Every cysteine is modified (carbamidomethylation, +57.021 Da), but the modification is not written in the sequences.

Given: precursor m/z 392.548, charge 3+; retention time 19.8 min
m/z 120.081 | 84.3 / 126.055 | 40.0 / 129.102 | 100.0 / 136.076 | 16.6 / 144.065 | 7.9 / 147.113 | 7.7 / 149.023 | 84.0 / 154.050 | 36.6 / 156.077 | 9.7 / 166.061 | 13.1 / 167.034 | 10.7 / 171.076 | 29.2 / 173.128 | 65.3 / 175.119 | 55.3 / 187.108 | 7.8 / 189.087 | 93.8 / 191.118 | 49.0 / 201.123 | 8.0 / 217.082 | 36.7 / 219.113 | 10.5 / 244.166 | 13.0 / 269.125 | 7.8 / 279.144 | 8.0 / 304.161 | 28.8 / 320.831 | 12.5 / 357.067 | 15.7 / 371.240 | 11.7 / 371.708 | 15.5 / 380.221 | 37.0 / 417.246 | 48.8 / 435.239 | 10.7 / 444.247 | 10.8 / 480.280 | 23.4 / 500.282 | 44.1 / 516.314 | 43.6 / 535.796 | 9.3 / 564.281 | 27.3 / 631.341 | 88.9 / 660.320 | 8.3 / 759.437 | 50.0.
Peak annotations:
- 189.087: a2
- 631.341: y5
- 173.128: SL-CO internal
- 175.119: y1
- 759.437: y6
- 417.246: y3
- 516.314: y4
- 380.221: y6^2
- 217.082: b2
- 304.161: y2
- 480.280: y8^2
- 371.708: y6-NH3^2
- 444.247: SLKD internal
- 535.796: y9-H2O^2
- 660.320: b6
- 201.123: SL internal
Proposed peptides: {"SESLKDVLER": "high"}
Mods: none
Backbone bonds with an ion: 7 of 9
From protein: Bisphosphoglycerate mutase (BPGM, P07738)
Residues: 155-164
Organism: Homo sapiens

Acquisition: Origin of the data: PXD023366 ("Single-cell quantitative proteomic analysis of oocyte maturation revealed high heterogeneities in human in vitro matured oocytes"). Species sampled: Homo sapiens. Conditions of this sample: material: oocyte (single cell); time: germinal vesicle stage; treatment: none (immature). Digestion enzyme: trypsin. These are HCD spectra acquired on Q Exactive HF.